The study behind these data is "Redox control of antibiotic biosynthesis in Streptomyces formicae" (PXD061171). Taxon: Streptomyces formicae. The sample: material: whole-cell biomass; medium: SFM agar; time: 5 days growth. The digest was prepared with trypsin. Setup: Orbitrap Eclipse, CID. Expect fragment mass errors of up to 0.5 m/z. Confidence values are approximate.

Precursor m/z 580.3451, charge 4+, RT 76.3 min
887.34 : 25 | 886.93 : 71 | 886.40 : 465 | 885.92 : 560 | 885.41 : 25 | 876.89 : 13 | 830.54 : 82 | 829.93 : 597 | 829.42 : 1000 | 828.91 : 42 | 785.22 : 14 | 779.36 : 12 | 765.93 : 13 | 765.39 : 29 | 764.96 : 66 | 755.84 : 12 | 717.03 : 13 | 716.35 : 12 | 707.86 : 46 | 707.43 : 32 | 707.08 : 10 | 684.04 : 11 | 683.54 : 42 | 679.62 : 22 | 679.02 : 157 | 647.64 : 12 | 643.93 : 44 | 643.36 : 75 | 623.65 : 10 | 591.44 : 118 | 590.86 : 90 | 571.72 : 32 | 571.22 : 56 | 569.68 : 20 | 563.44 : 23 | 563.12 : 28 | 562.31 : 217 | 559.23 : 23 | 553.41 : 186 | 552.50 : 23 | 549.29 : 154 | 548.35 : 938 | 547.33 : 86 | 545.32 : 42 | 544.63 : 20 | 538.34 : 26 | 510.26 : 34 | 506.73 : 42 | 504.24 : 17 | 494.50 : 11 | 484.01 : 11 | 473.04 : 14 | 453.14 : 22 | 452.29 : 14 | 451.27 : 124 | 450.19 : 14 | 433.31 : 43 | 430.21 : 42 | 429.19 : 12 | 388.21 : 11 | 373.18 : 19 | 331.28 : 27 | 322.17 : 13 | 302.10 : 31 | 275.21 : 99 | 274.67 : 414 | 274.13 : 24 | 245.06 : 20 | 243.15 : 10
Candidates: {"[+304.2071]-VSLVRPDTLAGDELPK[+304.2071]": 0.99}
Chemical formula: C91[13C]14H178N22[15N]4O31; Theoretical neutral mass: 2317.3502 Da; Error: +0.5 ppm; Share of listed intensity explained: 53%; Backbone bonds with an ion: 6 of 15; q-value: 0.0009; Protein match: Putative lipoprotein (KY5_3557, A0A291QAS8); Organism: Streptomyces formicae
Ion assignments:
274.67  y2++
433.31  y1-H2O+
451.27  y1+
452.29  y1+ iso1
548.35  y2+
549.29  y2+ iso1
679.02  b10++
707.43  b11++
764.96  b12++
829.42  b13++
885.92  b14++